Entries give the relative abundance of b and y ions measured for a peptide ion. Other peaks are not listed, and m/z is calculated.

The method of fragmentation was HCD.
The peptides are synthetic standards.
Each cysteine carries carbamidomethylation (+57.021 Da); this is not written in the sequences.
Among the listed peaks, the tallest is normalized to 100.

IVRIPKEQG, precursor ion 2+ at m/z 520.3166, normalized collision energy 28
204.098 | 75 = y_2
369.261 | 50 = b_3
418.771 | 25 = b_7++
482.345 | 75 = b_4
482.801 | 100 = b_8++
558.288 | 50 = y_5
707.493 | 100 = b_6
836.535 | 100 = b_7

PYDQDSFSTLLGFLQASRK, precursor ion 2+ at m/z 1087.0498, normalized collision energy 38
147.113 | 15 = y_1
261.123 | 43 = b_2
376.150 | 99 = b_3
390.246 | 15 = y_3
504.209 | 25 = b_4
589.342 | 32 = y_5
619.236 | 51 = b_5
702.426 | 28 = y_6
849.494 | 20 = y_7
906.516 | 100 = y_8
1019.600 | 72 = y_9
1132.684 | 51 = y_10
1233.731 | 44 = y_11
1320.763 | 67 = y_12
1467.832 | 34 = y_13
1554.864 | 40 = y_14
1797.949 | 11 = y_16

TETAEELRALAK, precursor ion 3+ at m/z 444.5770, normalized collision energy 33
147.113 | 35 = y_1
218.150 | 25 = y_2
231.098 | 53 = b_2
331.234 | 3 = y_3
332.145 | 3 = b_3
336.232 | 13 = y_6++
400.753 | 11 = y_7++
402.271 | 5 = y_4
465.274 | 29 = y_8++
500.793 | 52 = y_9++
551.317 | 100 = y_10++
558.372 | 10 = y_5
593.309 | 1 = b_11++
615.838 | 12 = y_11++
671.456 | 21 = y_6
800.499 | 27 = y_7
929.541 | 42 = y_8
1000.579 | 12 = y_9

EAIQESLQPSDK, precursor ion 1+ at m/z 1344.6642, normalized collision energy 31
201.087 | 6 = b_2
262.140 | 4 = y_2
314.171 | 8 = b_3
349.172 | 7 = y_3
442.230 | 16 = b_4
446.225 | 100 = y_4
571.272 | 14 = b_5
574.283 | 17 = y_5
658.304 | 25 = b_6
687.367 | 14 = y_6
771.388 | 17 = b_7
774.399 | 29 = y_7
899.447 | 19 = b_8
903.442 | 12 = y_8
1031.500 | 8 = y_9
1144.584 | 4 = y_10
1198.559 | 3 = b_11

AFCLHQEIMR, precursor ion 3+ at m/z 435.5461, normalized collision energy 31
175.119 | 25 = y_1
219.113 | 13 = b_2
306.159 | 14 = y_2
379.143 | 3 = b_3
407.205 | 100 = y_6++
419.243 | 17 = y_3
463.747 | 17 = y_7++
543.763 | 68 = y_8++
548.286 | 35 = y_4
617.297 | 15 = y_9++
676.345 | 85 = y_5
813.404 | 63 = y_6
926.488 | 11 = y_7

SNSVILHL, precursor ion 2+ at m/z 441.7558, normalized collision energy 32
132.102 | 2 = y_1
202.082 | 35 = b_2
269.161 | 100 = y_2
289.114 | 8 = b_3
382.245 | 33 = y_3
495.329 | 33 = y_4
594.397 | 9 = y_5
614.351 | 1 = b_6
681.429 | 16 = y_6

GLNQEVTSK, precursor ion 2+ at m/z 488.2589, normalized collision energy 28
147.113 | 8 = y_1
171.113 | 30 = b_2
234.145 | 15 = y_2
285.156 | 6 = b_3
335.193 | 31 = y_3
346.185 | 2 = y_6++
403.206 | 24 = y_7++
413.214 | 2 = b_4
434.261 | 22 = y_4
459.748 | 3 = y_8++
542.257 | 2 = b_5
563.304 | 38 = y_5
641.325 | 2 = b_6
691.362 | 30 = y_6
805.405 | 100 = y_7

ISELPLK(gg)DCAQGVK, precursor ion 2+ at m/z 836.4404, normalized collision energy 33
147.113 | 8 = y_1
201.123 | 11 = b_2
246.181 | 3 = y_2
303.203 | 7 = y_3
330.166 | 34 = b_3
431.261 | 6 = y_4
443.250 | 4 = b_4
502.298 | 6 = y_5
510.251 | 3 = y_8++
566.793 | 7 = y_9++
615.319 | 74 = y_10++
662.329 | 17 = y_6
671.861 | 10 = y_11++
777.356 | 25 = y_7
1019.494 | 22 = y_8
1132.578 | 14 = y_9
1229.631 | 100 = y_10
1342.715 | 7 = y_11

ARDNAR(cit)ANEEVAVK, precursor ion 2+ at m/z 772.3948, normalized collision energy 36
147.113 | 100 = y_1
228.146 | 7 = b_2
246.181 | 62 = y_2
317.218 | 51 = y_3
343.172 | 7 = b_3
416.287 | 30 = y_4
500.234 | 39 = b_9++
528.253 | 23 = b_5
564.755 | 18 = b_10++
614.289 | 19 = b_11++
685.338 | 30 = b_6
756.375 | 24 = b_7
859.452 | 7 = y_8
870.418 | 12 = b_8
999.460 | 25 = b_9
1128.503 | 50 = b_10
1227.571 | 28 = b_11
1298.608 | 32 = b_12

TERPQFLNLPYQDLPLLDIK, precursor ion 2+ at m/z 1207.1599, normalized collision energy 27
147.113 | 13 = y_1
260.197 | 100 = y_2
375.224 | 27 = y_3
387.199 | 26 = b_3
488.308 | 21 = y_4
612.310 | 4 = b_5
698.445 | 92 = y_6
759.378 | 8 = b_6
801.899 | 9 = b_13++
811.529 | 80 = y_7
858.441 | 19 = b_14++
872.462 | 10 = b_7
906.968 | 6 = b_15++
926.556 | 11 = y_8
963.510 | 16 = b_16++
986.505 | 15 = b_8
1020.052 | 13 = b_17++
1054.614 | 5 = y_9
1077.565 | 64 = b_18++
1092.115 | 15 = y_18++
1099.589 | 77 = b_9
1134.107 | 29 = b_19++
1217.678 | 3 = y_10
1314.730 | 41 = y_11
1359.706 | 11 = b_11
1427.814 | 5 = y_12
1541.857 | 4 = y_13
1602.791 | 49 = b_13
1715.875 | 54 = b_14
1926.012 | 6 = b_16

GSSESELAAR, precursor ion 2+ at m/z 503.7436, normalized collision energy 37
145.061 | 9 = b_2
175.119 | 21 = y_1
232.093 | 2 = b_3
246.156 | 13 = y_2
317.193 | 30 = y_3
430.277 | 43 = y_4
559.320 | 29 = y_5
646.352 | 100 = y_6
775.394 | 26 = y_7
862.427 | 24 = y_8

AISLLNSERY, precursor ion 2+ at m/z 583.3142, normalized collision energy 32
182.081 | 12 = y_1
185.128 | 21 = b_2
272.160 | 17 = b_3
338.182 | 6 = y_2
385.245 | 6 = b_4
391.196 | 2 = y_6++
467.225 | 3 = y_3
498.329 | 1 = b_5
554.257 | 13 = y_4
668.300 | 58 = y_5
781.384 | 61 = y_6
894.468 | 20 = y_7
981.500 | 100 = y_8

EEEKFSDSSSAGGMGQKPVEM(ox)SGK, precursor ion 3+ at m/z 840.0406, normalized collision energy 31
147.113 | 11 = y_1
204.134 | 20 = y_2
259.092 | 22 = b_2
291.166 | 27 = y_3
438.202 | 18 = y_4
567.244 | 18 = y_5
661.316 | 11 = y_13++
663.298 | 22 = b_5
696.834 | 7 = y_14++
740.350 | 11 = y_15++
763.365 | 100 = y_7
827.382 | 9 = y_17++
865.357 | 11 = b_7
884.896 | 13 = y_18++
891.460 | 18 = y_8
928.412 | 29 = y_19++
1001.946 | 33 = y_20++
1040.960 | 7 = b_20++
1065.993 | 11 = y_21++
1076.541 | 22 = y_10
1264.602 | 7 = y_12
1321.624 | 7 = y_13

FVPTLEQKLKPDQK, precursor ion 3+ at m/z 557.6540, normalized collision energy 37
147.113 | 63 = y_1
247.144 | 32 = b_2
275.171 | 42 = y_2
308.177 | 5 = y_5++
390.198 | 6 = y_3
487.251 | 100 = y_4
492.795 | 7 = y_8++
613.859 | 19 = y_10++
615.346 | 38 = y_5
664.383 | 37 = y_11++
712.909 | 42 = y_12++
728.430 | 33 = y_6
856.525 | 27 = y_7
984.584 | 11 = y_8
1113.626 | 17 = y_9
1226.710 | 6 = y_10